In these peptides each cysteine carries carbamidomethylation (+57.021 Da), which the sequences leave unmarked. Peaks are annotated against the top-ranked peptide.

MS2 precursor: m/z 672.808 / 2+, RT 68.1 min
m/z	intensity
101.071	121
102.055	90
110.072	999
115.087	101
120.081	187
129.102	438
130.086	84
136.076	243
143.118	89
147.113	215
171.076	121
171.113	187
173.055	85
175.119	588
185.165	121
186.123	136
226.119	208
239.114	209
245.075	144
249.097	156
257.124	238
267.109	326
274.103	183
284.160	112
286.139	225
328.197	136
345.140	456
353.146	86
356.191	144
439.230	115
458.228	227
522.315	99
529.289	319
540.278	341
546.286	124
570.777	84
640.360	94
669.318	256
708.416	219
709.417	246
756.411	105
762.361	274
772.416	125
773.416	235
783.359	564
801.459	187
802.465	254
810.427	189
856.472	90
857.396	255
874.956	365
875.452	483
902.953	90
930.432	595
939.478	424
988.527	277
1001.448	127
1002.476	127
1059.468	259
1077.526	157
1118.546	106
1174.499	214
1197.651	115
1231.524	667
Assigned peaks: 102.055 is immonium E | 120.081 is immonium F | 136.076 is immonium Y | 143.118 is a(2) | 171.113 is b(2) | 175.119 is y(1) | 286.139 is b(3) | 345.140 is int(NET) | 439.230 is y(3) | 540.278 is y(4) | 669.318 is y(5) | 783.359 is y(6) | 930.432 is y(7) | 1059.468 is y(8) | 1174.499 is y(9) | 1231.524 is y(10)
Rank 1: IGDEFNETYTR
Confidence: 99%
PTMs: none
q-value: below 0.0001
From protein: Bcl-2-like protein 11 (Bcl2l11, O54918)
Residues: 153-163
Organism: Mus musculus
Likely interfering peptide: AANVLLSEQGDVK (2+), giving 147.113 is y(1) | 257.124 is b(3) | 356.191 is b(4) | 546.286 is y(5) | 762.361 is y(7) | 875.452 is y(8) | 988.527 is y(9)

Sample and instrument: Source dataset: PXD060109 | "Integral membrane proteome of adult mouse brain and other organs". The sample under study is from Mus musculus. Sample details: genotype: wild type; material: spleen; extract: integral membrane fraction (carbonate-extracted); time: adult. The peptides come from proteins digested with trypsin.